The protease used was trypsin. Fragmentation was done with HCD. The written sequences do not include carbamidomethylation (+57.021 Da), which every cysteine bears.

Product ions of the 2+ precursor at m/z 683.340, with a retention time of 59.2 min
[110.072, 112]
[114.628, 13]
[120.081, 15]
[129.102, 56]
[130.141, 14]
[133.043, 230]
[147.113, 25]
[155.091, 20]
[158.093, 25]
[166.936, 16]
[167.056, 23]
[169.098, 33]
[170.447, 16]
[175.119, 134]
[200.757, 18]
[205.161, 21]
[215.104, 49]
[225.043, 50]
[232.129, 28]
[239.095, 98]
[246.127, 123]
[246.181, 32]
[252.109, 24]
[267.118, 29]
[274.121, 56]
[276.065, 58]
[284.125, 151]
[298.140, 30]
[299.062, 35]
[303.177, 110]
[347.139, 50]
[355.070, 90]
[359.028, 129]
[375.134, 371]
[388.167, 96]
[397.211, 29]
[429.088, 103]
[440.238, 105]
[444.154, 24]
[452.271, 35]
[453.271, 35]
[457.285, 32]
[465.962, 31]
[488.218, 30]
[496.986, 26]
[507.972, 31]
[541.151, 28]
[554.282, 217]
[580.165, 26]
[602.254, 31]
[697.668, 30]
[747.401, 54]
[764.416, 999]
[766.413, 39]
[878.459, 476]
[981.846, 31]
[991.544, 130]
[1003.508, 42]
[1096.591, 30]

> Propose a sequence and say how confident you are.
VDCLNPINHQR
Confidence in the match: almost certain
Alternative assignments: none close

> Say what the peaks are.
110.072: imm(H), 133.043: imm(C(cam)), 158.093: y1-NH3, 175.119: y1, 215.104: b2, 246.127: CL-CO internal, 252.109: NH internal, 274.121: CL internal, 276.065: DC internal, 303.177: y2, 347.139: a3, 375.134: b3, 388.167: CLN internal, 440.238: y3, 488.218: b4, 554.282: y4, 764.416: y6, 878.459: y7, 991.544: y8

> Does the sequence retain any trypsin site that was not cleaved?
None.

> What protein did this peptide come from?
1-phosphatidylinositol 3-phosphate 5-kinase (PIKFYVE, Q9Y2I7), residues 1207 to 1217.